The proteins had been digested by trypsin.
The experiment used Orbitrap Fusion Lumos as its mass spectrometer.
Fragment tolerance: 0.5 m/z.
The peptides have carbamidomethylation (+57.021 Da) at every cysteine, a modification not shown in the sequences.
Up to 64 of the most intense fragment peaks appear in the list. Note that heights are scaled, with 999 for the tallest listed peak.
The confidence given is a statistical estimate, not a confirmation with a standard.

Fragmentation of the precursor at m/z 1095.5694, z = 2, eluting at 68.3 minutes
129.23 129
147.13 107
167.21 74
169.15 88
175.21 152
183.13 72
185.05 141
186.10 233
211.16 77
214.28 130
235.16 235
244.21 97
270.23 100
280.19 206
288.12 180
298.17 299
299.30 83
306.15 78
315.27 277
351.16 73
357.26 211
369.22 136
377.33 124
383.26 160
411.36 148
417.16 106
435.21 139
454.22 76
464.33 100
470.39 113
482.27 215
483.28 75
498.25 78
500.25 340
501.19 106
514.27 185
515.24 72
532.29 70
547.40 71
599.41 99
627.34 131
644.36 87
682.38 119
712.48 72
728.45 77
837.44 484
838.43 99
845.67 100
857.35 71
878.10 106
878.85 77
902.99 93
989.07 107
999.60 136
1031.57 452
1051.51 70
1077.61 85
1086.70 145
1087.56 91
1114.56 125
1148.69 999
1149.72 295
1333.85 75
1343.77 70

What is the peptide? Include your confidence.
* NVGDDLNEGKPTLPLLHAMR | high, 99%

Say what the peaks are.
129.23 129 n/a
147.13 107 n/a
167.21 74 n/a
169.15 88 n/a
175.21 152 y1
183.13 72 n/a
185.05 141 n/a
186.10 233 a2
211.16 77 n/a
214.28 130 b2
235.16 235 n/a
244.21 97 n/a
270.23 100 n/a
280.19 206 n/a
288.12 180 y2-H2O
298.17 299 n/a
299.30 83 n/a
306.15 78 y2
315.27 277 n/a
351.16 73 n/a
357.26 211 n/a
369.22 136 b4-NH3
377.33 124 y3
383.26 160 n/a
411.36 148 n/a
417.16 106 n/a
435.21 139 n/a
454.22 76 n/a
464.33 100 n/a
470.39 113 n/a
482.27 215 n/a
483.28 75 n/a
498.25 78 n/a
500.25 340 n/a
501.19 106 b5
514.27 185 y4
515.24 72 y4 M+1
532.29 70 n/a
547.40 71 n/a
599.41 99 n/a
627.34 131 y5
644.36 87 n/a
682.38 119 n/a
712.48 72 n/a
728.45 77 b7
837.44 484 y7
838.43 99 y7 M+1
845.67 100 y15(2+)
857.35 71 b8
878.10 106 n/a
878.85 77 n/a
902.99 93 y16(2+)
989.07 107 y18(2+)
999.60 136 n/a
1031.57 452 n/a
1051.51 70 y9
1077.61 85 n/a
1086.70 145 p-H2O(2+)
1087.56 91 n/a
1114.56 125 n/a
1148.69 999 y10
1149.72 295 y10 M+1
1333.85 75 y12
1343.77 70 n/a

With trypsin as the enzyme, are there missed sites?
No missed cleavages.

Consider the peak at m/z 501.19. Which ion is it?
It is b5 at m/z 501.19: the first 5 residues (NVGDD), charge 1+.